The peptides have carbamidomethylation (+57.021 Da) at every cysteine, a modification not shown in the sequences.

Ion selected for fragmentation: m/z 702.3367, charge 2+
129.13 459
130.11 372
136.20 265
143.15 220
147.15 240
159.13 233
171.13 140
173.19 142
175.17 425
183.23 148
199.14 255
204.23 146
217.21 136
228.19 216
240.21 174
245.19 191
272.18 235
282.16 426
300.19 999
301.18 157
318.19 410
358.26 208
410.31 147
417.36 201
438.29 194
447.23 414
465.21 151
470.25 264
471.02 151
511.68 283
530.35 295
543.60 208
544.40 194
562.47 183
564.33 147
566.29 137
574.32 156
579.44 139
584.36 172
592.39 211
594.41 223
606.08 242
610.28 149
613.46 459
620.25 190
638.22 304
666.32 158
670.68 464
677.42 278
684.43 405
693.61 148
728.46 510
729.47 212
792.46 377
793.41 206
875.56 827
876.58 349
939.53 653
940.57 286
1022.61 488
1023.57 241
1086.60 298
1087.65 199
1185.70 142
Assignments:
175.17  y1 +R
417.36  y3 +NK
530.35  y4 +L
677.42  y5 +M[Oxidation]
792.46  y6 +D
939.53  y7 +F
470.25  y7^2
1086.60  y8 +F
638.22  y10^2 +ST
217.21  b2 +[Acetyl]-SS
318.19  b3 +T
465.21  b4 +F
199.14  b2-H2O
300.19  b3-H2O
447.23  b4-H2O
584.36  a5
594.41  y9^2 or b5-H2O
693.61  precursor-H2O^2
793.41  y6+i
940.57  y7+i
1087.65  y8+i
Sequence: [Acetyl]-SSTFFDM[Oxidation]LNKR (high)
Modifications: acetylation on the N-terminus and oxidation on M7
Chemical formula: C61H94N16O20S
Error: +2.7 ppm
Explained intensity: 38%
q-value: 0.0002
Protein match: Orotidine 5'-phosphate decarboxylase (Tb05.6E7.750, Q57U85)
Neutral mass: 1402.659 Da
Residues the ladder does not order: N9-K10

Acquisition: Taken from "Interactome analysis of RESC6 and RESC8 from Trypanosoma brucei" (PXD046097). The biological source of the sample is Trypanosoma brucei. Sample details: strain: procyclic form 29-13; material: mitochondrial extract; extract: streptavidin pulldown of biotinylated proteins; genotype: RESC6-TurboID, RESC14 RNAi. Digest: trypsin. The fragmentation method was HCD, and the measurements were made on Orbitrap Fusion Lumos. Fragment m/z values are accurate only to about 0.5.